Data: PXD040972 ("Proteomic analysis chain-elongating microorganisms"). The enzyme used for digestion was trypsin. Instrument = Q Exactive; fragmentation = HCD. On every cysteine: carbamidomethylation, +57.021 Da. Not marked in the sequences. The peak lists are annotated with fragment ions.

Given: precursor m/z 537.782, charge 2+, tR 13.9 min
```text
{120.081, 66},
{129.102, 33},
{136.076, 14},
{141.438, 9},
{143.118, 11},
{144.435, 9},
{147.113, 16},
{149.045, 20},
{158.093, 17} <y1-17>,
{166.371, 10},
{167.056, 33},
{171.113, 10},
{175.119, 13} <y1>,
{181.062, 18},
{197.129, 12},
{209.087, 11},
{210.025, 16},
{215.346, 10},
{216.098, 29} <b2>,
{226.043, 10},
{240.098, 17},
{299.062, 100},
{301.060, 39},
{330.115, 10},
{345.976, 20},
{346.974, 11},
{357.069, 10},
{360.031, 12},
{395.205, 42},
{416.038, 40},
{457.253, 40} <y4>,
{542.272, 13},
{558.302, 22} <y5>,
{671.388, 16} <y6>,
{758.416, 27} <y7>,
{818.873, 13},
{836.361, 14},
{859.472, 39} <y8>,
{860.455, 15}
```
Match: SQTSLTPGQR
Assignment confidence: 0.99
Chemical formula: C43H75N15O17
Monoisotopic mass: 1073.5465 Da
Matched intensity: 23%
Bond coverage: 6 of 9
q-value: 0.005
Measured neutral mass: 1073.549 Da